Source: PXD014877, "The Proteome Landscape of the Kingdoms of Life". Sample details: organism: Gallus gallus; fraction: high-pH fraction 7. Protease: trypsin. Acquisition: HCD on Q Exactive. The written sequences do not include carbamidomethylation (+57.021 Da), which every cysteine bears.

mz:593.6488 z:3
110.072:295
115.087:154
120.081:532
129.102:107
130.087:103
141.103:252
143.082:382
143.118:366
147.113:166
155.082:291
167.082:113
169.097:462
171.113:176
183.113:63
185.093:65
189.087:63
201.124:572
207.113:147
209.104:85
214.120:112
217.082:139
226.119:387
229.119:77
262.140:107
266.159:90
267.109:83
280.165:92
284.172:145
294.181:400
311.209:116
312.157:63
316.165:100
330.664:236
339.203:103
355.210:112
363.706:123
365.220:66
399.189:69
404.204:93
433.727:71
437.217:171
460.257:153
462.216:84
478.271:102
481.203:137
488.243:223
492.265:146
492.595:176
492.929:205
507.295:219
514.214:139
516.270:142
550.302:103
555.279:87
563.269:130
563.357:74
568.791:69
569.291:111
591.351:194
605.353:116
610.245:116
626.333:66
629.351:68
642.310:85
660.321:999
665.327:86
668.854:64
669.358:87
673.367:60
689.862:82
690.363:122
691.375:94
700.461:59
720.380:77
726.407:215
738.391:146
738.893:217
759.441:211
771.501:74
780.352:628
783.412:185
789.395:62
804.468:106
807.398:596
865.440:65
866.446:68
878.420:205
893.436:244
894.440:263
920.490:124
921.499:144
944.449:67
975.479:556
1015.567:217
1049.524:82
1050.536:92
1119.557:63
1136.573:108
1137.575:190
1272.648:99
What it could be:
- AAAPPVPSLPAFPTAEDK (confidence 0.99)
Calculated mass: 1777.9251 Da
Intensity explained: 39%
Precursor neutral mass: 1777.925 Da
Order not shown by the fragments: P4-V6, P7-S8, A15-E16
Assigned peaks:
660.321 y6
807.398 y7
975.479 y9
120.081 immonium F
294.181 int(PPV)
143.082 b2
330.664 y6^2
488.243 y9^2
507.295 b6
878.420 y8
591.351 int(PPVPSL)
783.412 y15^2
147.113 y1
115.087 a2
514.214 int(PTAED)
563.269 y5
214.120 b3
129.102 y1-H2O
262.140 y2
804.468 b9
130.087 y1-NH3
316.165 int(PAF)
1272.648 y12
691.375 b8
404.204 y7^2
642.310 y6-H2O
462.216 y4
399.189 int(PTAE)
365.220 int(APPV)
673.367 b8-H2O
Likely also present: AVEHLDDLPGALSELSDLHAHK, 4+, precursor 592.55. Ions: b2 171.113, y2 284.172, y3 355.210, b4 437.217, y4 492.265, b5 550.302, y5 605.353, b6 665.327, y6 720.380, b7 780.352, b8 893.436, y8 920.490, y10 1136.573